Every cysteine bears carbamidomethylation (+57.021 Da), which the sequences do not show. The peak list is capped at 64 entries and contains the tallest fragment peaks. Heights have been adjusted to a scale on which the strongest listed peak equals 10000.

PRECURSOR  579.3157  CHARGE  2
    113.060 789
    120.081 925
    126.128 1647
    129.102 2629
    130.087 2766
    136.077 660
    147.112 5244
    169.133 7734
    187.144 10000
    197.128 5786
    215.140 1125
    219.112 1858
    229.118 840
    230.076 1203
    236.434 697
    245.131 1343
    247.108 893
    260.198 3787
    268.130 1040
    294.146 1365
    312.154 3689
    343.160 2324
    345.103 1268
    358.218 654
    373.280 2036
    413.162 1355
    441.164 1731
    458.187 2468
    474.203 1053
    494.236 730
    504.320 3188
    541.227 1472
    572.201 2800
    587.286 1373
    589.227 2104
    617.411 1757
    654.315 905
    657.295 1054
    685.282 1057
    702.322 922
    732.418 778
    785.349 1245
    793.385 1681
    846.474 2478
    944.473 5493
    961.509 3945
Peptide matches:
  TLN[Ammonia-loss]NDIMLIK - 0.90
Elemental formula: C51H88N12O16S; Calculated mass: 1156.6162 Da; Matched intensity: 57%; Cleavages seen: 8 of 9; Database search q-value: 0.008; Order not fixed by the main ion series: T1-L2
Matched peaks: 187.144 (a(2)); 197.128 (b(2)-H2O); 147.112 (y(1)); 260.198 (y(2)); 312.154 (b(3)); 504.320 (y(4)); 130.087 (y(1)-NH3); 129.102 (y(1)-H2O); 846.474 (y(7)); 343.160 (int NDI); 373.280 (y(3)); 617.411 (y(5)); 541.227 (b(5)); 294.146 (b(3)-H2O); 245.131 (int IM); 785.349 (b(7)); 230.076 (int ND); 215.140 (b(2)); 474.203 (int NDIM); 654.315 (b(6)); 229.118 (int DI); 732.418 (y(6)); 358.218 (int IML)

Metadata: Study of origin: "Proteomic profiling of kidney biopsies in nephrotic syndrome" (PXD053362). Species: Homo sapiens. Recorded for this sample: material: laser-microdissected kidney biopsy tissue (FFPE); clinical group: idiopathic nephrotic syndrome. The protease here was trypsin. Acquisition: HCD on Orbitrap Exploris 480.